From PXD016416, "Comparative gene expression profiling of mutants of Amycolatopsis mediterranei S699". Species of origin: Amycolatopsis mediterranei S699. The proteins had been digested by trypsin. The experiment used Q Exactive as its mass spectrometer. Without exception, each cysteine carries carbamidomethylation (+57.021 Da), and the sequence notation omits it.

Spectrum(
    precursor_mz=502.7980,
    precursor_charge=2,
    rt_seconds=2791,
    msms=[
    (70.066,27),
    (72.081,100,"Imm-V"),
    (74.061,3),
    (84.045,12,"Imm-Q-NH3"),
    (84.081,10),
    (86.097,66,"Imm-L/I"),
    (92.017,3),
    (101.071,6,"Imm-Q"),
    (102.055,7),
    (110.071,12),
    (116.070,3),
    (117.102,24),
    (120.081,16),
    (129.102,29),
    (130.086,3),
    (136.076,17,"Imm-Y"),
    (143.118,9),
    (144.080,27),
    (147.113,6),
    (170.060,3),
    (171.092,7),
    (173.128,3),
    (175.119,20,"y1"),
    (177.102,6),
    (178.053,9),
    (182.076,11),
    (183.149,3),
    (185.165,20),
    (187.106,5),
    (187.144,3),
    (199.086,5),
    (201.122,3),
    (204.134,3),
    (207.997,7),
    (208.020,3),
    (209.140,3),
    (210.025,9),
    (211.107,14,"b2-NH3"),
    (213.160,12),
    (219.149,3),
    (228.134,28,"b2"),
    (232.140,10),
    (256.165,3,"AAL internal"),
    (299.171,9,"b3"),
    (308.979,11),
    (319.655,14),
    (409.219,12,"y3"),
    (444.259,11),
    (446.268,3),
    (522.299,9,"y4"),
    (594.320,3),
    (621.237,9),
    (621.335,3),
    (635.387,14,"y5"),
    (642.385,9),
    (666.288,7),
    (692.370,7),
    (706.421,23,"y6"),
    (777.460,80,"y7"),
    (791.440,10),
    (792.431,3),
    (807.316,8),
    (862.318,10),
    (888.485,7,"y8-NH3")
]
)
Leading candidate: VQAALLAYR
ID confidence: 99%
Calculated monoisotopic mass: 1003.5815 Da; Precursor error: -0.0 ppm; Explained intensity: 50%; Bond coverage: 6 of 8; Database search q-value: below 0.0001; Measured neutral mass: 1003.581 Da